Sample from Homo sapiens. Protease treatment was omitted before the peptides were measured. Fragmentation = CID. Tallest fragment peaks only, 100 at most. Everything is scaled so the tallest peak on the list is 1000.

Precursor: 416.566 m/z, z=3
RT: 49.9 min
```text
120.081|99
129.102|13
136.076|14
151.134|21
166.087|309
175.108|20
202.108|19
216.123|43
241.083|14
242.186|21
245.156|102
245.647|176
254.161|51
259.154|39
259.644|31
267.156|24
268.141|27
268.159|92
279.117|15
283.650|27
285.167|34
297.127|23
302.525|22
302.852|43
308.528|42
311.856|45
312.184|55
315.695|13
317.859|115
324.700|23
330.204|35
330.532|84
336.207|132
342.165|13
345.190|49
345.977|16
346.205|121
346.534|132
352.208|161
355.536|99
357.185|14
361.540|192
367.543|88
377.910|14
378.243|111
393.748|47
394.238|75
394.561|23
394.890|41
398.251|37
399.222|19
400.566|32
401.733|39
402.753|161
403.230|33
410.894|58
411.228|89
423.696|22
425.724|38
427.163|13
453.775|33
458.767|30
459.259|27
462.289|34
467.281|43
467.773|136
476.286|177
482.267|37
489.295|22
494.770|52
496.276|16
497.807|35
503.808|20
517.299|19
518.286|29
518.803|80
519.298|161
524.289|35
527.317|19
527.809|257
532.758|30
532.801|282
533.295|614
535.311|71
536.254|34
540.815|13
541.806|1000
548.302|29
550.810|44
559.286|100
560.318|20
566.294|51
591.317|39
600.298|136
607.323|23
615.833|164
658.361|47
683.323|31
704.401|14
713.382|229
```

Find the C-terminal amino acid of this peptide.
Phenylalanine, written F.

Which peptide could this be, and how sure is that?
QRIHLRFMF (prob. 99%)

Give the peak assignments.
120.081 (imm F), 166.087 (y1), 259.154 (b4-H2O²⁺), 259.644 (b4-NH3²⁺), 267.156 (b2-H2O), 268.141 (b2-NH3), 268.159 (b4²⁺), 279.117 (y2-H2O), 285.167 (b2), 297.127 (y2), 315.695 (b5-H2O²⁺), 324.700 (b5²⁺), 393.748 (b6-H2O²⁺), 394.238 (b6-NH3²⁺), 398.251 (b3), 402.753 (b6²⁺), 410.894 (prec-NH3³⁺), 425.724 (y6²⁺), 467.281 (b7-H2O²⁺), 467.773 (b7-NH3²⁺), 476.286 (b7²⁺), 482.267 (y7²⁺), 517.299 (b4-H2O), 518.286 (b4-NH3), 532.801 (b8-H2O²⁺), 533.295 (b8-NH3²⁺), 535.311 (b4), 541.806 (b8²⁺), 548.302 (LRFM internal), 560.318 (y8²⁺), 600.298 (y4), 713.382 (y5)

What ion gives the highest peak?
m/z 541.806 is identified as b8²⁺, representing the first 8 residues (QRIHLRFM), charge 2+.

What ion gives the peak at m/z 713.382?
m/z 713.382 is due to y5, that is, the last 5 residues (LRFMF), charge 1+.

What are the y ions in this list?
y1, y2, y4, y5, y6, y7 and y8.

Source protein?
Dedicator of cytokinesis protein 2 (DOCK2, Q92608), residues 503 to 511.